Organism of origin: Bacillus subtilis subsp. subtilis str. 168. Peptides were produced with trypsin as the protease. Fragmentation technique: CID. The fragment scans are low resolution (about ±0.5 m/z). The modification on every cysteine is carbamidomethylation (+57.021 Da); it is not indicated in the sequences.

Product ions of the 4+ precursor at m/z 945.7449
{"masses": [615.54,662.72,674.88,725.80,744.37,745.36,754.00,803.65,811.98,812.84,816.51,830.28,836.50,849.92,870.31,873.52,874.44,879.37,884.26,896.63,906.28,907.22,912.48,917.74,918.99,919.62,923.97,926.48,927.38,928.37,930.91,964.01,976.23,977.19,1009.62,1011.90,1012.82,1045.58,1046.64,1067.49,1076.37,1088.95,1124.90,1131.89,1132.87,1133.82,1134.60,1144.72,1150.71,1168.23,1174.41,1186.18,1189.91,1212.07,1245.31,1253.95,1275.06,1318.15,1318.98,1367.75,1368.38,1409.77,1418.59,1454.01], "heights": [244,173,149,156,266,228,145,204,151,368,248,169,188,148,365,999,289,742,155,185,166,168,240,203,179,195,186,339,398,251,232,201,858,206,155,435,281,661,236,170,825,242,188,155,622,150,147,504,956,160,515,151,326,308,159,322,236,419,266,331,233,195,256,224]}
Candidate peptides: {"LN[+0.9840]GGAM[+15.9949]RVPTPNVSLVDLVAELNQEVTAEEVNAALK at M+1": "90%"}
Mods: deamidation on N2 and oxidation on M6 | Elemental formula: C162H272N44O57S | Share of listed intensity explained: 49% | Backbone bonds with an ion: 16 of 35 | Precursor neutral mass: 3778.950 Da (M+1 peak) | Order taken from the database: L1-V8, P9-V16, V31-K36
Fragment ions: 615.54 y6; 744.37 y7; 812.84 b16++; 816.51 b8; 870.31 b17++; 873.52 y8; 874.44 y8 13C; 917.74 b18-H2O++; 926.48 b18++; 976.23 b19++; 1011.90 b20++; 1045.58 y10; 1046.64 y10 13C; 1076.37 b21++; 1132.87 b22++; 1144.72 y11; 1189.91 b23++; 1253.95 b24++; 1318.15 b25++; 1367.75 b26++; 1418.59 b27++; 1454.01 b28++